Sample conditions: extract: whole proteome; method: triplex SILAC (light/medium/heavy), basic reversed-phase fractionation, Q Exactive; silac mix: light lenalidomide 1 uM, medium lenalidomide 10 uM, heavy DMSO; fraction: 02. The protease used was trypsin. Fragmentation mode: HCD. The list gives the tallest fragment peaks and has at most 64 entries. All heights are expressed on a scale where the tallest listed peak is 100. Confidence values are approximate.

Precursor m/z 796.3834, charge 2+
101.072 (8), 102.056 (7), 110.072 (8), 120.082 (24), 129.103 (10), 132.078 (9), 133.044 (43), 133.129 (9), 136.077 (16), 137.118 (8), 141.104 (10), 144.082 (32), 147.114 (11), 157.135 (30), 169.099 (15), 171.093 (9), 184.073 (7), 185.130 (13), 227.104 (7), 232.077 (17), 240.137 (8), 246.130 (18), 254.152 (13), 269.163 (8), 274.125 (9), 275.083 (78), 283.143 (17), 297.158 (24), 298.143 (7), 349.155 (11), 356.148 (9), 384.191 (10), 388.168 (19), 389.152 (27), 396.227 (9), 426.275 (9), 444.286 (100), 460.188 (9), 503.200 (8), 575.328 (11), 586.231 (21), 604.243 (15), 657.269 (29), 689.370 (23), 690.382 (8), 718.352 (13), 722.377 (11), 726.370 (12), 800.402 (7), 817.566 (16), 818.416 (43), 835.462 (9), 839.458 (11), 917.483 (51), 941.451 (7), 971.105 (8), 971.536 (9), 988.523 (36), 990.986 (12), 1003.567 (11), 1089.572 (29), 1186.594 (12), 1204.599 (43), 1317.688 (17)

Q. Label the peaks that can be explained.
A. y1+ +K 147.114; y4+ +PSL 444.286; y5+ +M 575.328; y6+ +N 689.370; y7+ +E 818.416; y8+ +V 917.483; y9+ +A 988.523; y10+ +T 1089.572; y11+ +D 1204.599; y12+ +L 1317.688; b2+ +(+43.01)-AC(+57.02) 275.083; b3+ +L 388.168; b4+ +D 503.200; b5+ +T 604.243; y1-H2O+ 129.103; y4-H2O+ 426.275; y7-H2O+ 800.402; y11-H2O+ 1186.594; b5-H2O+ 586.231; b6-H2O+ 657.269; internal C(+57.02)L-CO 246.130; internal C(+57.02)L 274.125; internal C(+57.02)LD 389.152; Imm-E 102.056; Imm-C(cam) 133.044

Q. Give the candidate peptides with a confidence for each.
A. (+43.01)-AC(+57.02)LDTAVENMPSLK (confidence 99%)

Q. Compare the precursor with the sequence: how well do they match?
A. Calculated m/z: 796.3764; error: +8.8 ppm.

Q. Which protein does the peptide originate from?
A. Fatty acid synthase (FASN, P49327), residues 1226 to 1239.

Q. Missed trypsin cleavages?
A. It has none.

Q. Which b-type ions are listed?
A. b2, b3, b4 and b5.